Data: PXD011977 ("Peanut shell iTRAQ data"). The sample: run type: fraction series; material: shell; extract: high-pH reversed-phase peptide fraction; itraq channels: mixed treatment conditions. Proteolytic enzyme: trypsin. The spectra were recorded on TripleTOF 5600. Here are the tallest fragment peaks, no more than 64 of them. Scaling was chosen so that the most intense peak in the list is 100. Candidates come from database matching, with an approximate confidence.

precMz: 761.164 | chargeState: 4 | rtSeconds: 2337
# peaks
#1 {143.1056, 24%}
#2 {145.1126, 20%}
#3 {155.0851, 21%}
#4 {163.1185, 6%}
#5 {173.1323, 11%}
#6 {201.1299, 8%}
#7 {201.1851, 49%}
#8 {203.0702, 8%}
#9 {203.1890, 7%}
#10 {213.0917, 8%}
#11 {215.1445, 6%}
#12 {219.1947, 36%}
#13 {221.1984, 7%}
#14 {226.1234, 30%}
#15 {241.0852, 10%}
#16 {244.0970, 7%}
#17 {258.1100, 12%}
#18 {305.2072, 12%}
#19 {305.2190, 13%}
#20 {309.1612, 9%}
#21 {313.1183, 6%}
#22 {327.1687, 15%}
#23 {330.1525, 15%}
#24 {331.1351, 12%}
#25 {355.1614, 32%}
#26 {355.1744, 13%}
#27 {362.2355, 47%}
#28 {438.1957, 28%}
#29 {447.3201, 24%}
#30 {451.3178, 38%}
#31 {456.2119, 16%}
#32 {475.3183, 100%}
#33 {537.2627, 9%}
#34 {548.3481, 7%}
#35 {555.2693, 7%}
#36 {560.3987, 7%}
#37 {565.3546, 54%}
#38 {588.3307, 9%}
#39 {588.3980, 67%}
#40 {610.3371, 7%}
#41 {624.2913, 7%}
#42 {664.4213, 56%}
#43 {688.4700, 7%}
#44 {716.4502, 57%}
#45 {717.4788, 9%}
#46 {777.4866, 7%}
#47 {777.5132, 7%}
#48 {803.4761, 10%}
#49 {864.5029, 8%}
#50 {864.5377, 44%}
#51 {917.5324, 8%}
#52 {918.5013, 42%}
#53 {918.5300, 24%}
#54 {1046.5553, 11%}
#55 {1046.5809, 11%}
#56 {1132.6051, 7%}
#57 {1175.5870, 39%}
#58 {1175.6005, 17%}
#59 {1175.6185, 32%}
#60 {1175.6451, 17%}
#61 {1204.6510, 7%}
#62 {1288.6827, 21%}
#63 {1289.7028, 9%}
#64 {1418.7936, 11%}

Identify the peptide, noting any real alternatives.
[iTRAQ8plex]-GLLQSDQELFSTPGAETVSIVNK[iTRAQ8plex] (almost certain, 99%)

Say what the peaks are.
internal PGAE 355.1614; b(1) 362.2355; a(2) 447.3201; y(1) 451.3178; b(2) 475.3183; a(3) 560.3987; y(2) 565.3546; b(3) 588.3980; y(3) 664.4213; b(4) 716.4502; y(4) 777.5132; y(5) 864.5377; b(6) 918.5300; b(7) 1046.5809; b(8) 1175.6185; b(9) 1288.6827; y(11) 1418.7936

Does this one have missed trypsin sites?
No missed sites.

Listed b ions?
b1, b2, b3, b4, b6, b7, b8 and b9.